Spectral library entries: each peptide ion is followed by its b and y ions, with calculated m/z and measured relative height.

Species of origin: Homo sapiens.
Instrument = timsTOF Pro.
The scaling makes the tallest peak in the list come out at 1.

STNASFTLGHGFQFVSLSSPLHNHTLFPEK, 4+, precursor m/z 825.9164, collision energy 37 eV
276.155 / 0.88 y2
303.130 / 0.47 b3
373.208 / 0.90 y3
374.167 / 0.67 b4
461.199 / 0.86 b5
520.277 / 0.66 y4
608.267 / 0.10 b6
734.408 / 0.69 y6
753.889 / 0.90 y13^2+
810.431 / 0.65 y14^2+
822.399 / 1.00 b8
841.402 / 0.58 b16^2+
853.947 / 0.61 y15^2+
871.467 / 0.80 y7
941.460 / 0.47 b18^2+
1122.569 / 0.37 y9
1143.089 / 0.91 y20^2+

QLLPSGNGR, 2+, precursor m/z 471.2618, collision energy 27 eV
242.150 / 0.41 b2
346.183 / 0.21 y3
355.234 / 0.41 b3
403.205 / 0.16 y4
490.237 / 0.25 y5
587.290 / 1.00 y6
700.374 / 0.50 y7

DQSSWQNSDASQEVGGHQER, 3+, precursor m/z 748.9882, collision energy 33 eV
244.093 / 0.94 b2
331.125 / 0.40 b3
418.157 / 1.00 b4
432.220 / 0.62 y3
456.220 / 0.29 y8^2+
599.284 / 0.50 y11^2+
604.236 / 0.92 b5
626.300 / 0.61 y5
656.797 / 0.46 y12^2+
683.322 / 0.52 y6
700.313 / 0.89 y13^2+
732.295 / 0.31 b6
757.335 / 0.76 y14^2+
782.390 / 0.52 y7
821.364 / 0.31 y15^2+
846.338 / 0.52 b7
911.433 / 0.64 y8
914.404 / 0.77 y16^2+
957.920 / 0.43 y17^2+
1001.436 / 0.89 y18^2+
1126.524 / 0.33 y10
1513.663 / 0.22 y14

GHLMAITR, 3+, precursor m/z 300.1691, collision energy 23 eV
276.167 / 1.00 y2
308.172 / 1.00 b3
389.251 / 0.97 y3
439.212 / 0.49 b4
460.288 / 0.49 y4

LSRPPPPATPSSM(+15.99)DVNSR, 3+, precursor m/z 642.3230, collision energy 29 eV
324.695 / 0.97 b6^2+
412.682 / 1.00 y7^2+
459.264 / 0.69 b9^2+
551.330 / 0.80 b5
816.473 / 0.79 b8
911.389 / 0.61 y8
1008.441 / 0.64 y9

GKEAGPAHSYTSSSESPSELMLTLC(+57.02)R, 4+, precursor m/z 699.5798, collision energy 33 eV
549.281 / 0.50 y4
550.262 / 0.65 b11^2+
662.365 / 0.69 y5
680.810 / 1.00 b14^2+
788.847 / 0.58 b16^2+
793.406 / 0.72 y6
906.490 / 0.61 y7

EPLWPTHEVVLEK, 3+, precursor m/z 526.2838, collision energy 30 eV
276.155 / 0.46 y2
340.187 / 0.13 b3
389.239 / 0.33 y3
427.243 / 0.77 y7^2+
477.766 / 0.40 y8^2+
488.308 / 0.04 y4
526.266 / 0.43 b4
526.293 / 0.83 y9^2+
587.376 / 1.00 y5
619.332 / 0.27 y10^2+
716.419 / 0.40 y6
853.478 / 0.51 y7
861.425 / 0.11 b7
954.525 / 0.15 y8
1051.578 / 0.25 y9
1089.536 / 0.23 b9

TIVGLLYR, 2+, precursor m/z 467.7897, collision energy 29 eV
338.182 / 0.11 y2
451.266 / 0.11 y3
564.350 / 0.15 y4
621.372 / 0.51 y5
720.440 / 1.00 y6
833.524 / 0.12 y7

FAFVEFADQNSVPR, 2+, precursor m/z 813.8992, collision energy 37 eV
219.113 / 0.32 b2
272.172 / 0.56 y2
366.181 / 0.37 b3
371.240 / 0.45 y3
458.272 / 0.39 y4
465.250 / 0.27 b4
572.315 / 0.75 y5
594.292 / 1.00 b5
700.374 / 0.97 y6
741.361 / 0.42 b6
812.398 / 0.06 b7
815.401 / 0.64 y7
886.438 / 0.58 y8
927.425 / 0.69 b8
1033.506 / 0.50 y9
1055.483 / 0.51 b9
1162.549 / 0.80 y10
1261.617 / 0.38 y11
1355.627 / 0.27 b12

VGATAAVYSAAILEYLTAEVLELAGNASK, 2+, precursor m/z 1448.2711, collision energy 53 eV
400.219 / 0.18 b5
419.225 / 0.22 y4
471.256 / 0.62 b6
476.246 / 0.25 y5
547.283 / 1.00 y6
570.325 / 0.42 b7
660.367 / 0.27 y7
733.388 / 0.19 b8
789.410 / 0.26 y8
820.420 / 0.11 b9
891.457 / 0.32 b10
902.494 / 0.23 y9
962.494 / 0.75 b11
1001.563 / 0.39 y10
1075.578 / 0.25 b12
1130.605 / 0.14 y11
1188.662 / 0.12 b13
1201.642 / 0.22 y12
1302.690 / 0.20 y13
1317.705 / 0.24 b14
1415.774 / 0.09 y14
1480.768 / 0.22 b15
1578.837 / 0.14 y15
1593.852 / 0.13 b16

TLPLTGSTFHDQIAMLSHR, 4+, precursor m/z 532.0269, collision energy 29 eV
399.210 / 0.62 y3
512.294 / 1.00 y4
604.304 / 0.70 y10^2+
643.334 / 0.59 y5
714.372 / 0.35 y6
728.362 / 0.60 y12^2+
800.388 / 0.65 y14^2+
850.912 / 0.40 y15^2+